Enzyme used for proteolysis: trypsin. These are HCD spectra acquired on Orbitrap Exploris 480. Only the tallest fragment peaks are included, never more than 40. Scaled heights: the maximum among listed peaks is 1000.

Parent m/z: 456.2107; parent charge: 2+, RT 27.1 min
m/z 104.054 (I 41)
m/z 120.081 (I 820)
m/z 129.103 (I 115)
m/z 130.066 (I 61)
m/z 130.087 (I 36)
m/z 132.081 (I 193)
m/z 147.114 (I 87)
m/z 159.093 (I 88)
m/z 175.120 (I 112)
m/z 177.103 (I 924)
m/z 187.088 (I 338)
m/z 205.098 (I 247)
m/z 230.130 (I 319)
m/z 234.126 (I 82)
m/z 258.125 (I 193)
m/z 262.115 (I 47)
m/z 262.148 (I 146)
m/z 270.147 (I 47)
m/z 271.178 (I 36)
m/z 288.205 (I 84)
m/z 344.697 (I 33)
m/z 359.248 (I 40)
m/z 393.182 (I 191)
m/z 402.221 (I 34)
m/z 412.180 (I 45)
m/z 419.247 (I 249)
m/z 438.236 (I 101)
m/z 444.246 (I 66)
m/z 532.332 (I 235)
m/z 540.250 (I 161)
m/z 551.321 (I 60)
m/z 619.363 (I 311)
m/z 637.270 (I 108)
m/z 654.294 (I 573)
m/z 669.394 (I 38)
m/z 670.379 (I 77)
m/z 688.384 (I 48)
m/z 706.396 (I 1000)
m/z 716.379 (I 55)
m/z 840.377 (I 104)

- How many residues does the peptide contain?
  The peptide has 7 residues.

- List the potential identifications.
  - AWNFMDK (99%)

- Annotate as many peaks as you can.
  120.081 -> imm. F; 654.294 -> y5; 230.130 -> a2; 258.125 -> b2; 393.182 -> y3; 540.250 -> y4; 129.103 -> y1-H2O; 637.270 -> y5-NH3; 840.377 -> y6; 159.093 -> imm. W; 147.114 -> y1; 262.115 -> y4-NH3^2+; 412.180 -> y6-NH3^2+; 104.054 -> imm. M; 130.087 -> y1-NH3
Apparently also in the isolation window: GFSSLMIR (2+), giving 175.120 -> y1; 205.098 -> b2; 288.205 -> y2; 419.247 -> y3; 532.332 -> y4; 619.363 -> y5; 706.396 -> y6